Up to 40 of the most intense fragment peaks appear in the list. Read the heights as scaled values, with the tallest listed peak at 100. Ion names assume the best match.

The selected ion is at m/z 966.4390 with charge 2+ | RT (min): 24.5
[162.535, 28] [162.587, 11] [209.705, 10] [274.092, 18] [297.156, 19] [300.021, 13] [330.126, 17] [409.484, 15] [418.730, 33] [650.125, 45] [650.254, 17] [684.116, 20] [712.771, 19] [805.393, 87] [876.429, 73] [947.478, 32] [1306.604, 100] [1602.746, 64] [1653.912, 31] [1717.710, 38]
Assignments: 805.39 [y7+], 876.43 [y8+ +A], 947.48 [y9+ +A], 1306.60 [y12+ +ETE], 1602.75 [y15+ +PAQ], 330.13 [b3+ +AEE], 297.16 [int. PAQ]
Top candidate: AEEPAQETEAAPTEETTK
How sure: highly likely
Alternatives: -
Chemical formula: C79H126N20O36
Monoisotopic mass: 1930.8644 Da
Mass error: -0.5 ppm
Intensity explained: 57%
Bond coverage: 5 of 17
Observed mass: 1930.863 Da
Stretches of unproven order: A1-E3, P4-Q6, E7-E9, P12-K18

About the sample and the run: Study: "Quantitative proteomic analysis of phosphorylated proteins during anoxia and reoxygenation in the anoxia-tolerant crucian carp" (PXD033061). Sample species: Carassius carassius. The study asks how protein phosphorylation in the brain and liver of the anoxia-tolerant crucian carp changes during anoxia and reoxygenation. Fish were kept 5 days in normoxia, 5 days in anoxia, or 5 days in anoxia followed by 1 day of reoxygenation, and phosphopeptides were quantified label-free. This deposit holds only brain runs. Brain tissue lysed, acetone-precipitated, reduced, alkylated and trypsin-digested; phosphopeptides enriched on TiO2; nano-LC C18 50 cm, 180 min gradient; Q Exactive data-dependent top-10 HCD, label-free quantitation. Sample details: material: brain; extract: phosphopeptides (TiO2 enrichment). The protein sample was treated with trypsin for digestion. Tandem mass spectra were obtained on Q Exactive.